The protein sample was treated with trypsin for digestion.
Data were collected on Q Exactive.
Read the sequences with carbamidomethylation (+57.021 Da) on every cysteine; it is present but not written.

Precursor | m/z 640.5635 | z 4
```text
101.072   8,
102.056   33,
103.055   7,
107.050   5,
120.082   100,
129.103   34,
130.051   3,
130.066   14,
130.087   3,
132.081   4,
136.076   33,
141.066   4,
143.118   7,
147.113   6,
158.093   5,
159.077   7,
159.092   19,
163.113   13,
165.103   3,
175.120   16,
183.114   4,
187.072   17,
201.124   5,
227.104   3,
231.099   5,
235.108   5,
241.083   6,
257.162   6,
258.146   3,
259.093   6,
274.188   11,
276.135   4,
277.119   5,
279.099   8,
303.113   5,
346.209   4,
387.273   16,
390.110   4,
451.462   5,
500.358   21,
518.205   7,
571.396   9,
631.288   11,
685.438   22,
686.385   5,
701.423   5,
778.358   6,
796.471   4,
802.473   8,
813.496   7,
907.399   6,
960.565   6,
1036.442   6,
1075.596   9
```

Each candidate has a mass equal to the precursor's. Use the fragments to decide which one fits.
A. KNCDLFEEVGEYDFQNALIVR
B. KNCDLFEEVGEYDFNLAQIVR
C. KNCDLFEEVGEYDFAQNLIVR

Chosen: A (KNCDLFEEVGEYDFQNALIVR). b and y ions matched to peaks: 14 for A, 11 for B and 12 for C.

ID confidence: almost certain
Interpreted peaks:
y1 175.120
y2 274.188
y3 387.273
y4 500.358
y5 571.396
y6 685.438
y7 813.496
y8 960.565
y9 1075.596
b4 518.205
b5 631.288
b6 778.358
b7 907.399
b8 1036.442
y1-NH3 158.093
y2-NH3 257.162
y7-NH3 796.471
internal GE-CO 159.077
internal GE 187.072
internal EE-CO 231.099
internal EE-H2O 241.083
internal EE 259.093
internal FQ 276.135
internal FE 277.119
internal YD 279.099
internal NCD 390.110
Q immonium 101.072
E immonium 102.056
F immonium 120.082
Y immonium 136.076